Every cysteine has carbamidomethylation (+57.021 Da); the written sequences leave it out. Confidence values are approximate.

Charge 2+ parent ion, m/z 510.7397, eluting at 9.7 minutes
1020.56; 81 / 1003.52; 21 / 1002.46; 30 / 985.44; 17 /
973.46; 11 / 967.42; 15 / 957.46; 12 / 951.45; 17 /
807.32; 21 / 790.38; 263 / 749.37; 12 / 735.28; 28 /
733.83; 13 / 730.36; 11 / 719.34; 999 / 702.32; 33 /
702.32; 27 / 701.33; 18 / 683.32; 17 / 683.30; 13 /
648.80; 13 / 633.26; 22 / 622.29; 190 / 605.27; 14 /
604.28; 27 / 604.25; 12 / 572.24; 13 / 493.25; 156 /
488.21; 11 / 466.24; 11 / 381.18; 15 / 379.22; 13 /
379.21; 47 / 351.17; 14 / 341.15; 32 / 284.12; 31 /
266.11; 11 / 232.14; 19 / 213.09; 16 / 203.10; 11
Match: ETAPENFGR, near certain, 99%
Molecular formula: C43H65N13O16; Monoisotopic mass: 1019.4672 Da; Mass error: -2.3 ppm; Matched intensity: 80%; Backbone bonds with an ion: 6 of 8; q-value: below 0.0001; Protein match: Putative ferredoxin (Amuc_1922, B2UNL9); Residues: 30-38; Protein's organism: Akkermansia muciniphila; Neutral mass: 1019.465 Da
Marked peaks:
y2 232.14
y3 379.21
y4 493.25
y5 622.29
y6 719.34
y7 790.38
y5-H2O 604.28
y5-NH3 605.27
y6-H2O 701.33
y6-NH3 702.32
y6-H2O++ 351.17
b2-H2O 213.09
b3-H2O 284.12
b4-H2O 381.18
a2 203.10
int PEN 341.15

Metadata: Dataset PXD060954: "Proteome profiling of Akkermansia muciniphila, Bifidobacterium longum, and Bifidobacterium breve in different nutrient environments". Species of origin: Akkermansia muciniphila ATCC BAA-835. Sample conditions: strain: ATCC BAA-835; treatment: monoculture; medium: BHI base medium; material: cell pellet; time: 24 h. Proteins were subjected to digestion with trypsin. The instrument used was timsTOF Pro.